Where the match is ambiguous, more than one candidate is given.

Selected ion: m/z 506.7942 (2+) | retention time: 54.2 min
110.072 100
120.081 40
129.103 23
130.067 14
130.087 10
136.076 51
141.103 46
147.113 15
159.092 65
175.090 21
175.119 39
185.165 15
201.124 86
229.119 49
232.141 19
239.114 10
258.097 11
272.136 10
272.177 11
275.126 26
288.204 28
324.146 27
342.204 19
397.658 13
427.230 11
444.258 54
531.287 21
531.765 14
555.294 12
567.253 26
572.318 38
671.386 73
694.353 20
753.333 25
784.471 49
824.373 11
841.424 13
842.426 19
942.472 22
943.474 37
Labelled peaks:
175.119  y1+ +R
444.258  y4+ +PAT
572.318  y5+ +Q
671.386  y6+ +V
784.471  y7+ +I
229.119  b2+ +DI
342.204  b3+ +I
427.230  y4-NH3+
555.294  y5-NH3+
201.124  a2+
Possible sequences:
  DIIVQPATR, probability 0.99
Modifications: none; Molecular formula: C44H77N13O14; Theoretical neutral mass: 1011.5713 Da; Precursor mass error: +2.5 ppm; Matched intensity: 36%; Cleavages seen: 5 of 8; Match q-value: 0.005; Neutral mass: 1011.574 Da; Residues the ladder does not order: D1-I2, P6-T8

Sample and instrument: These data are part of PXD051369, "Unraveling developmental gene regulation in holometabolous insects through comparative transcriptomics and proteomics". The sample is from Bombyx mori. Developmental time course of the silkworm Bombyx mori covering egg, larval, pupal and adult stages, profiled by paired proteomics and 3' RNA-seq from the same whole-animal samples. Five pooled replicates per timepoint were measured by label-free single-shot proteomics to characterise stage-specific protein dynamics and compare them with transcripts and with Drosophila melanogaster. The enzyme used for digestion was trypsin. Instrument used: Orbitrap Exploris 480. Fragmentation used: HCD.